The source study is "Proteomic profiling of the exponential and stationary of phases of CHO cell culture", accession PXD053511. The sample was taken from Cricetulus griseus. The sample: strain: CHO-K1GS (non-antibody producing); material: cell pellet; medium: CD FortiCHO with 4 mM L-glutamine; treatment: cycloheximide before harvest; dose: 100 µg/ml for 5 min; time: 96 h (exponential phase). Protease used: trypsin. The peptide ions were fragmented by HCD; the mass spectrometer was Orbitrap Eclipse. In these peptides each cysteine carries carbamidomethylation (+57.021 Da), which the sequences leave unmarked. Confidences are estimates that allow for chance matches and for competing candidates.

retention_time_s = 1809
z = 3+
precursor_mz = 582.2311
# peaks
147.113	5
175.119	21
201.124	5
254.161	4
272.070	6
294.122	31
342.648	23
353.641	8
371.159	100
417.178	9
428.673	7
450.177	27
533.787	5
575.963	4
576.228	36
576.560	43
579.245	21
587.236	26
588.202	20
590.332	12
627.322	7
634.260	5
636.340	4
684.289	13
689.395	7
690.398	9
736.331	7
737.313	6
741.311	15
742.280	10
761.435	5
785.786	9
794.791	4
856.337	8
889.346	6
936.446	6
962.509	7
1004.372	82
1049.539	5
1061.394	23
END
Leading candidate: CQ[Ammonia-loss]CRPGFDGPHCDR (0.90)
Elemental formula: C69H101N25O23S3; Theoretical neutral mass: 1743.6664 Da; Precursor mass error: +2.9 ppm; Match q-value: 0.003; Organism: Cricetulus griseus; Order taken from the database: C1-Q2, C3-R4, P5-G6, C12-D13
Annotation: 175.12 y(1); 254.16 int(RP); 272.07 b(2); 294.12 y(4)^2+; 342.65 y(5)^2+; 371.16 y(6)^2+; 417.18 int(PGFD); 428.67 y(7)^2+; 450.18 y(3); 576.23 precursor-H2O^3+; 576.56 precursor-NH3^3+; 579.25 y(10)^2+; 587.24 y(4); 588.20 b(4); 684.29 y(5); 737.31 y(12)^2+; 741.31 y(6); 742.28 b(6); 785.79 b(13)^2+; 856.34 y(7); 889.35 b(7); 1004.37 b(8); 1061.39 b(9)